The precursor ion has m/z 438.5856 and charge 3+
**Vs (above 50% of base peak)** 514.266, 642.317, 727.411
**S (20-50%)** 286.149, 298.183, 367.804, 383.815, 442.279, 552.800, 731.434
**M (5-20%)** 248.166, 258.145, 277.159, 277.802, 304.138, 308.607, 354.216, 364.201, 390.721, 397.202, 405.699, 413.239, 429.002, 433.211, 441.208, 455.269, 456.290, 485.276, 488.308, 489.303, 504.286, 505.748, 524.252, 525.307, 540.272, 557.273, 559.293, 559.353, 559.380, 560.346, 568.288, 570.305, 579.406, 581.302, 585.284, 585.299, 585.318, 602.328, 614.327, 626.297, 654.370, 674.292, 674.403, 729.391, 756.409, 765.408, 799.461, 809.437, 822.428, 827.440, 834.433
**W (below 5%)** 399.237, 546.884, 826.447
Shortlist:
1) ERIDAGIAVIEK (prob. 98%)
Mods: none; Precursor error: -0.1 ppm; Backbone bonds with an ion: 7 of 11; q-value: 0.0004; Precursor neutral mass: 1312.735 Da; Stretches of unproven order: E1-R2, V9-K12
Annotation:
488.31 y_4
559.35 y_5
286.15 b_2
399.24 b_3
514.27 b_4
585.30 b_5
642.32 b_6
826.45 b_8
258.15 y_2-H2O
614.33 a_6
413.24 internal-AVIE

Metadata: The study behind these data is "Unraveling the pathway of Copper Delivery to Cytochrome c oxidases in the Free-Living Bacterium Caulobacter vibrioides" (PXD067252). The sample under study is from Caulobacter vibrioides NA1000. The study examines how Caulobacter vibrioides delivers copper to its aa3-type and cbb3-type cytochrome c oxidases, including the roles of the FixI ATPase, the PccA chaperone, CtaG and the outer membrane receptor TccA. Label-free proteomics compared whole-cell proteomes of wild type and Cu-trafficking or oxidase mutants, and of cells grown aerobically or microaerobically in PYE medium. Experimental condition: strain: NA1000; material: whole cells. Digested with trypsin. Instrument: timsTOF Pro.